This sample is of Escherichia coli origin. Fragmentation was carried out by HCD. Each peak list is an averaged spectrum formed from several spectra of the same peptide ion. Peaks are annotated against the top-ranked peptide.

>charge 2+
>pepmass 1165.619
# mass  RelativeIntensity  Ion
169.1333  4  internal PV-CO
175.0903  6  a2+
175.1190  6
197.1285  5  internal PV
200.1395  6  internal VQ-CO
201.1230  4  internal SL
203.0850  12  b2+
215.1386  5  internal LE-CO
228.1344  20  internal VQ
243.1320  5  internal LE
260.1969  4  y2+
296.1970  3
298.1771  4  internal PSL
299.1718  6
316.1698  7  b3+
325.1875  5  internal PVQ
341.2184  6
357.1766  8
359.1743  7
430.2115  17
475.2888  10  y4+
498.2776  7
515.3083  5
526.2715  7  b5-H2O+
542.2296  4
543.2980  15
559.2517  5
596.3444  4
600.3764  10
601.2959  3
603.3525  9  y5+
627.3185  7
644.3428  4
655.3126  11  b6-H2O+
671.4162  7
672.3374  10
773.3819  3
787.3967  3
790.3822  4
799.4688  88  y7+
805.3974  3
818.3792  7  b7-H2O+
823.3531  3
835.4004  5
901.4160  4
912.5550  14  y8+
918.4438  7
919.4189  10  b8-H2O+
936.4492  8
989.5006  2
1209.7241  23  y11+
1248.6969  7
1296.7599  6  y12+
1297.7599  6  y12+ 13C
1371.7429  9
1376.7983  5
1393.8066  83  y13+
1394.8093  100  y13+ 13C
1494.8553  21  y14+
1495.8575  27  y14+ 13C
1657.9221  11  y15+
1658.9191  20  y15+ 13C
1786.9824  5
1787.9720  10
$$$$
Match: AMLN[+0.9840]LEYTPSPSLLPVQSQLK
Probability: 99%
Modifications: deamidation on N4 | Elemental formula: C105H172N24O33S | Calculated monoisotopic mass: 2329.2239 Da | Intensity explained: 72% | Cleavages seen: 12 of 20 | Source protein: Cyclic di-GMP-binding protein (bcsB, P37652) | Residues whose order the peaks leave open: A1-M2, N4-E6, P11-L13, P15-V16, S18-Q19, L20-K21